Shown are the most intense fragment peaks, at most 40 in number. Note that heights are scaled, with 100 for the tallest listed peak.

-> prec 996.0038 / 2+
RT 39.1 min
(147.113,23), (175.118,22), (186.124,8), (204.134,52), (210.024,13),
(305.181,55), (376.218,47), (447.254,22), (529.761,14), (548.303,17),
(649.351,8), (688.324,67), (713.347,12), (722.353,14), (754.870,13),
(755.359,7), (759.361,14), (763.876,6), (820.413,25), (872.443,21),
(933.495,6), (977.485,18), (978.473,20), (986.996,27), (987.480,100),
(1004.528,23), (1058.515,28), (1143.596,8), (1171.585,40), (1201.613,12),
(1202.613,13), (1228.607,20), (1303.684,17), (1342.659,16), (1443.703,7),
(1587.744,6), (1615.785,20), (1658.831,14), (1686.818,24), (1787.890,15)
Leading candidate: VRDTTDALDALGNTTAATGK
Confidence in the match: near certain, 99%
Explained intensity: 86% | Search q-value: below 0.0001 | Organism: Phaeodactylum tricornutum | Neutral mass: 1989.993 Da | Order not fixed by the main ion series: V1-D6
Fragment matches: 147.113 is y_1, 186.124 is y_2-H2O, 204.134 is y_2, 305.181 is y_3, 376.218 is y_4, 447.254 is y_5, 529.761 is b_10²⁺, 548.303 is y_6, 649.351 is y_7, 688.324 is b_6, 713.347 is b_14-H2O²⁺, 722.353 is b_14²⁺, 759.361 is b_7, 763.876 is b_15-H2O²⁺, 820.413 is y_9, 872.443 is b_8, 933.495 is y_10, 986.996 is precursor-H2O²⁺, 987.480 is b_9, 1004.528 is y_11, 1058.515 is b_10, 1143.596 is a_11, 1171.585 is b_11, 1228.607 is b_12, 1303.684 is y_14, 1342.659 is b_13, 1443.703 is b_14, 1615.785 is b_16, 1658.831 is a_17, 1686.818 is b_17, 1787.890 is b_18

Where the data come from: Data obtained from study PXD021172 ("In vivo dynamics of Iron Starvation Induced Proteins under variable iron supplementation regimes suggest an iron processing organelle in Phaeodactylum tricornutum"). The sample comes from Phaeodactylum tricornutum. Sample details: material: cells. The protein sample was treated with trypsin for digestion. Data were collected on Q Exactive Plus.